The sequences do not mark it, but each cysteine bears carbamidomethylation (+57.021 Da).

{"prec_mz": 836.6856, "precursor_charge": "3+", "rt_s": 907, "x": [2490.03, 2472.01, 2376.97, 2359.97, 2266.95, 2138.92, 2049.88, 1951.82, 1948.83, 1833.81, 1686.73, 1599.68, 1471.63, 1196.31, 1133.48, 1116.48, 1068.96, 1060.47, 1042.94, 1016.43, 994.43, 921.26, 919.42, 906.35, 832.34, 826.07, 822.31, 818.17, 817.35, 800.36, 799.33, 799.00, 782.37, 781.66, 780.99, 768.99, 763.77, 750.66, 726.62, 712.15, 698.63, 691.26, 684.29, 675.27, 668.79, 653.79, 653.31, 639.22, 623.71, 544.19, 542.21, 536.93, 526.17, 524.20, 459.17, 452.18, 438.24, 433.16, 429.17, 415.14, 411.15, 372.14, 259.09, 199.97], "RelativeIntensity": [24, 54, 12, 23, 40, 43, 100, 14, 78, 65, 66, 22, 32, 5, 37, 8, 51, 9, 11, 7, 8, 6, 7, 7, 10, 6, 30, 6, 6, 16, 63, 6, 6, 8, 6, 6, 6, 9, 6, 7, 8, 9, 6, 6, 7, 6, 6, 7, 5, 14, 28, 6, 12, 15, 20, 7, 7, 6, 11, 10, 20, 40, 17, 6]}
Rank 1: [+42.0106]-AEESTDFSQFEEERNNDQYK (very likely, 90%)
Mods: acetylation on the N-terminus
Elemental formula: C105H150N28O44
Precursor error: -0.4 ppm
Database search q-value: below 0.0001
Stretches of unproven order: A1-E2, F10-D17, Q18-K20
Peak annotations: 438.24 is y3+, 1471.63 is y11+, 1599.68 is y12+, 800.36 is y12++, 1686.73 is y13+, 1833.81 is y14+, 1948.83 is y15+, 2049.88 is y16+, 1068.96 is y17++, 1133.48 is y18++, 372.14 is b3+, 459.17 is b4+, 822.31 is b7+, 653.79 is y10-H2O++, 1016.43 is y16-H2O++, 2376.97 is y19-H2O+, 542.21 is b5-H2O+, 259.09 is int(EE), 433.16 is int(ESTD)

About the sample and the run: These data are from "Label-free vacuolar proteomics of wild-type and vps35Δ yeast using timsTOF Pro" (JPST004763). Sample origin: Saccharomyces cerevisiae. Vacuoles were isolated from wild-type and vps35 deletion Saccharomyces cerevisiae grown to stationary phase and analysed by label-free proteomics. The aim was to identify retromer cargoes that accumulate in vacuoles when the retromer subunit Vps35 is missing. Experimental condition: strain: BY4741; material: isolated vacuoles; genotype: vps35 deletion; time: stationary phase. The enzyme used for digestion was trypsin. Acquired on timsTOF Pro.